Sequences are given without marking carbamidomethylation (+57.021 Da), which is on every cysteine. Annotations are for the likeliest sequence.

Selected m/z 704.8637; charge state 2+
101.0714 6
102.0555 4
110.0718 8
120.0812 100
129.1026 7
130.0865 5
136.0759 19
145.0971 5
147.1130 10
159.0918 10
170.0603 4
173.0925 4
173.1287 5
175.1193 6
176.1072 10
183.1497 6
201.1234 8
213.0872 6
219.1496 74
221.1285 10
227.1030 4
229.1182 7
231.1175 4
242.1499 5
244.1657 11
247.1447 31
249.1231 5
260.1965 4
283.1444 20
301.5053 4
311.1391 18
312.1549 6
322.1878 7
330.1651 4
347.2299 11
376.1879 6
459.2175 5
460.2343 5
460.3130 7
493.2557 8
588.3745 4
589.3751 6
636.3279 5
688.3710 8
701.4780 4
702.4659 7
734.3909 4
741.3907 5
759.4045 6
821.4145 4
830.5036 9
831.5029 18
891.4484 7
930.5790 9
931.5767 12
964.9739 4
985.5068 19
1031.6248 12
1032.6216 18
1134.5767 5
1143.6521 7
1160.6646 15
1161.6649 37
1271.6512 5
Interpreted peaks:
imm. F: 120.0812
a2: 283.1444
y9: 985.5068
imm. Y: 136.0759
b2: 311.1391
y1: 147.1130
y9++: 493.2557
y6: 688.3710
y1-H2O: 129.1026
y7: 759.4045
y7-H2O: 741.3907
y1-NH3: 130.0865
imm. E: 102.0555
y2: 260.1965
Candidates, best first:
1. YFLPEAPAEMLK (probable)
Mods: none | Molecular formula: C67H101N13O18S | Theoretical neutral mass: 1407.7108 Da | Precursor mass error: +1.4 ppm | Matched intensity: 33% | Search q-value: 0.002 | Specificity: one end was not made by the enzyme | Order not shown by the fragments: Y1-F2, P4-E5, P7-M10

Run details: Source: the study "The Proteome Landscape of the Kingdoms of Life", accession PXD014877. Conditions of this sample: organism: Gallus gallus; fraction: high-pH fraction 7. Proteins were cut into peptides with trypsin. Spectra were recorded on Q Exactive using HCD fragmentation.